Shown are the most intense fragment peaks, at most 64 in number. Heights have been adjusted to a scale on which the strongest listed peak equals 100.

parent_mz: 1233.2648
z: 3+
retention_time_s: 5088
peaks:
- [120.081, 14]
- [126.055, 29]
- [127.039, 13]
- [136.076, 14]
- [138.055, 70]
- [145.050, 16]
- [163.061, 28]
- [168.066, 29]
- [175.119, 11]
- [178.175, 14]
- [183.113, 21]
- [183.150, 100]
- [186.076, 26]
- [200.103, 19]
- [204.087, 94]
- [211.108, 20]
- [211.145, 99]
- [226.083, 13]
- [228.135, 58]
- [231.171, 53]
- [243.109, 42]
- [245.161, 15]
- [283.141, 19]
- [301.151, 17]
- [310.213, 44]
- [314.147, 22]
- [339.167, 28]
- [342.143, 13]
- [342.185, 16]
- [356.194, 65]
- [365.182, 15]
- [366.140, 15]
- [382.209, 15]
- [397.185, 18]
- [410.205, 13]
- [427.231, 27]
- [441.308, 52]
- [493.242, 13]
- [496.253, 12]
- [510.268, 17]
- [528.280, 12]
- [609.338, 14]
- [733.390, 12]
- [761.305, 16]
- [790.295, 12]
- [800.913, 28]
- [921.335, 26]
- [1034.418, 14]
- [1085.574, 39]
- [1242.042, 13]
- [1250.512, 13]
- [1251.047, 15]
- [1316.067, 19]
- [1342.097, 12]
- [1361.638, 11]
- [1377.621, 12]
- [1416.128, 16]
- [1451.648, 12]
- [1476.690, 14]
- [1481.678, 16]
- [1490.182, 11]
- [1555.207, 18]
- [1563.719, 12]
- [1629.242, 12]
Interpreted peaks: 120.081 -> imm. F | 136.076 -> imm. Y | 211.108 -> b2-NH3 | 228.135 -> b2 | 231.171 -> y2 | 283.141 -> QAT-H2O internal | 301.151 -> QAT internal | 310.213 -> PIV internal | 314.147 -> NQA internal | 339.167 -> b3-NH3 | 342.185 -> MPI internal | 356.194 -> b3 | 410.205 -> b4-NH3 | 427.231 -> b4 | 441.308 -> y4 | 510.268 -> b5-H2O | 528.280 -> b5 | 609.338 -> b6-H2O | 1085.574 -> b10 | 1361.638 -> y12 | 1476.690 -> y26-H2O++ | 1481.678 -> b27-NH3++ | 1490.182 -> b27++ | 1555.207 -> b28-NH3++ | 1563.719 -> b28++ | 1629.242 -> b29++
Candidate: LNQATVTSNRPGLFYGQC[Carbamidomethyl]SEIC[Carbamidomethyl]GSNHSFMPIVL
Certainty: very likely, 90%
Modified residues: carbamidomethylation on C18 and carbamidomethylation on C22 | Monoisotopic mass: 3696.7487 Da | Intensity explained: 40% | Bonds covered: 10 of 32 | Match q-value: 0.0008 | Observed mass: 3696.773 Da | Stretches of unproven order: L1-N2, V6-R10, P11-I21, C22-S27, P30-I31, V32-L33

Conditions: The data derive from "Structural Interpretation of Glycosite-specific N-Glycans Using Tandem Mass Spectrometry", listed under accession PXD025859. Digested with trypsin. Fragment spectra were generated by HCD and measured on Orbitrap Fusion Lumos.